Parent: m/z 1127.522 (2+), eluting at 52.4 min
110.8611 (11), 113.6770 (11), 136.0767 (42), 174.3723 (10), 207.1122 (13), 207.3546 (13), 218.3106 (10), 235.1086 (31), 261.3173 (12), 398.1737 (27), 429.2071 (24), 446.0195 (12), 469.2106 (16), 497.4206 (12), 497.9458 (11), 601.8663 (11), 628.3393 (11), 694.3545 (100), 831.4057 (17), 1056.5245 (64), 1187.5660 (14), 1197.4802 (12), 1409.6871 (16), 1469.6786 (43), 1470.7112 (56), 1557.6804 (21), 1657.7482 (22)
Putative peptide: AYYAQTSPQGMPQHPPAPQGQ (very strong)
Mods: none; Chemical formula: C99H144N28O31S; Backbone bonds with an ion: 9 of 20; Taxon: Homo sapiens; Peptide ends: one end was not made by the enzyme; Order taken from the database: A1-Y2, Q5-G10, P12-Q13, P16-A17, P18-Q21
Peak labels: 694.3545 (y7), 1056.5245 (y10), 136.0767 (imm. Y), 235.1086 (b2), 398.1737 (b3), 429.2071 (y4), 1657.7482 (b15), 831.4057 (y8), 469.2106 (b4), 1187.5660 (y11), 207.1122 (a2)

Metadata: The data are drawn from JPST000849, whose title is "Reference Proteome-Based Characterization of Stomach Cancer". The sample was obtained from Homo sapiens. Conditions of this sample: strain: SNU-16; material: cells; health: stomach cancer; fraction: fraction 6. Enzyme: trypsin. The spectra come from Q Exactive, and fragmentation was by HCD.